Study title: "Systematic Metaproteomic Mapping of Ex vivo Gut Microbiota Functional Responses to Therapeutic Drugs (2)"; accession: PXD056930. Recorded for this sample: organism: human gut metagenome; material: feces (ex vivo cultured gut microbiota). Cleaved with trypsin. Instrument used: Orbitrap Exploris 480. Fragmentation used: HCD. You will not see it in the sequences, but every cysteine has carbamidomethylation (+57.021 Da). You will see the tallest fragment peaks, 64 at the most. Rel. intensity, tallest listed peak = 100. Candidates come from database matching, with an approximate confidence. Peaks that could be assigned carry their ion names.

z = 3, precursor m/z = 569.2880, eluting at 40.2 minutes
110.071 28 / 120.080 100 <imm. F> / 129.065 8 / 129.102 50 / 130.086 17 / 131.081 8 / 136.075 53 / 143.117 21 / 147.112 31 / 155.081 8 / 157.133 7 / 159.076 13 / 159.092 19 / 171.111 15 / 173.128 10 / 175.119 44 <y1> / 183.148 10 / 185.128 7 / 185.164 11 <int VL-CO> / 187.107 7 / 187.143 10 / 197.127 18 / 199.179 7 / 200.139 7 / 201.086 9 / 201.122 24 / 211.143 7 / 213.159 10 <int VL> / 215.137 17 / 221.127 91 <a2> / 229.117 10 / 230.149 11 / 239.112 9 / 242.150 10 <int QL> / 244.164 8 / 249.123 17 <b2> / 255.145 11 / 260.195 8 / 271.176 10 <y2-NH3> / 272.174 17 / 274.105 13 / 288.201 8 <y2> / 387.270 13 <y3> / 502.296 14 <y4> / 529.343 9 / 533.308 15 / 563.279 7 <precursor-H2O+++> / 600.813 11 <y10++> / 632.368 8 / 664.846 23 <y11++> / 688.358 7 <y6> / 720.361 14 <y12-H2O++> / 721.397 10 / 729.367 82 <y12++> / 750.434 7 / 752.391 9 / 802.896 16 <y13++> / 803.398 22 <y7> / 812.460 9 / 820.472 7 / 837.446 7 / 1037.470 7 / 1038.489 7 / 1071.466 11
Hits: {"TFEQLRQDADDVLR": "high, 99%"}
Formula: C72H116N22O26
Precursor error: -0.6 ppm
Matched intensity: 46%
Cleavages seen: 10 of 13
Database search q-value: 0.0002
Observed mass: 1704.842 Da